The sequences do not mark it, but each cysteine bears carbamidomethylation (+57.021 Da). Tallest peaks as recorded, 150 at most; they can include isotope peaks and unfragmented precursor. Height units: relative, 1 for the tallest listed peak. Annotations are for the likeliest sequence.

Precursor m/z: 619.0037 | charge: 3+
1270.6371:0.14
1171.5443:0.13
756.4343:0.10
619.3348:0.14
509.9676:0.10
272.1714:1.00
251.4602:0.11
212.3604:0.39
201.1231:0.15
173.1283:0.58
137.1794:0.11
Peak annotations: 272.17 y2, 201.12 b2, 173.13 a2
Rank 1: TVLVGDVDVTEAIRDPR
ID confidence: possible

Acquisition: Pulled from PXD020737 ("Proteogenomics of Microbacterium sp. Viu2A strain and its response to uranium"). The sample was sourced from Microbacterium sp. Conditions of this sample: strain: Viu2A. Digestion: trypsin. Instrument used: Q Exactive HF.